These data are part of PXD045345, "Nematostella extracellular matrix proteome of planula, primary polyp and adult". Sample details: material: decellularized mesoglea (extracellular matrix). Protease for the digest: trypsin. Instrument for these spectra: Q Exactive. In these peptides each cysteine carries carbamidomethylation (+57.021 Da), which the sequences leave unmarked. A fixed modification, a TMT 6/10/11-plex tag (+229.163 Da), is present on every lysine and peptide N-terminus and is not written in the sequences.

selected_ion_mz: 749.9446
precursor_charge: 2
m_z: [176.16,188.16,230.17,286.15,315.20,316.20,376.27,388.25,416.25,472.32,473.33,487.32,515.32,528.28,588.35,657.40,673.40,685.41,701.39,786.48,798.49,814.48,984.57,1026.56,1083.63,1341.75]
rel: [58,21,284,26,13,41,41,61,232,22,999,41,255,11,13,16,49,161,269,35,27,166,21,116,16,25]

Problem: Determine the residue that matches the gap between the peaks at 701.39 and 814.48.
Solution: With a residue mass of 113.08, leucine or isoleucine (L/I) matches the gap of 113.09.

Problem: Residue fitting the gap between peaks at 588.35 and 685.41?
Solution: Difference 97.06, in line with proline (P) (residue mass 97.05).

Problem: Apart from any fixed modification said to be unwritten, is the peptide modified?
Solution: No.

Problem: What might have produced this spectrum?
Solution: WVWIPDPK, probability 0.99

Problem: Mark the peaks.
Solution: [(230.17, "whole tag"), (286.15, "int VW"), (376.27, "y(1)+"), (388.25, "a(1)+"), (416.25, "b(1)+"), (473.33, "y(2)+"), (487.32, "a(2)+"), (515.32, "b(2)+"), (588.35, "y(3)+"), (673.40, "a(3)+"), (685.41, "y(4)+"), (701.39, "b(3)+"), (786.48, "a(4)+"), (798.49, "y(5)+"), (814.48, "b(4)+"), (984.57, "y(6)+"), (1026.56, "b(6)+"), (1083.63, "y(7)+")]

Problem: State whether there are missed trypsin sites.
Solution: The peptide contains none.

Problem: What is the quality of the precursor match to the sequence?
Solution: The expected m/z is 749.9448, making the error -0.2 ppm.

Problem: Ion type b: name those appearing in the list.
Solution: b1, b2, b3, b4 and b6.